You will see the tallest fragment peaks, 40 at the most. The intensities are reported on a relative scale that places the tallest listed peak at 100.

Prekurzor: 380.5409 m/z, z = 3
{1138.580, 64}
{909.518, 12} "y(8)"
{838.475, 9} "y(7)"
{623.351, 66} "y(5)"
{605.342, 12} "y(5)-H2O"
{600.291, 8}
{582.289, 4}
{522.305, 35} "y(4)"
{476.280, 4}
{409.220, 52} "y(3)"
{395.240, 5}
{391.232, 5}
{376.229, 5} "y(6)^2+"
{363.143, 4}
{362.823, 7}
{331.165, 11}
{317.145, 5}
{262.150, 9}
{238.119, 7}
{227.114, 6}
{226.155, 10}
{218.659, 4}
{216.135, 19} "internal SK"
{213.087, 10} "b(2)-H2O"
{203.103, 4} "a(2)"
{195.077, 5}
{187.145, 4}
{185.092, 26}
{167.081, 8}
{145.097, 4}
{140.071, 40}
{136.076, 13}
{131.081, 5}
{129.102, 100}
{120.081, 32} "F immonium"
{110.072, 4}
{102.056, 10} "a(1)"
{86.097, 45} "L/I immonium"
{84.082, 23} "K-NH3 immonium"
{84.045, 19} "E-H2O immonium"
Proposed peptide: ETASKTLSRF (confident, 99%)
Mods: none | Chemical formula: C49H82N14O17 | Matched intensity: 50% | Bond coverage: 6 of 9 | Species: Homo sapiens | Order not fixed by the main ion series: E1-T2, S8-F10

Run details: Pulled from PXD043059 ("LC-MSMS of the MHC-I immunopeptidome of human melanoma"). Origin (species): Homo sapiens. Conditions of this sample: extract: MHC class I immunoprecipitated peptides. Was there a digestion step? No, the peptides were measured without protease treatment. Recorded on orbitrap.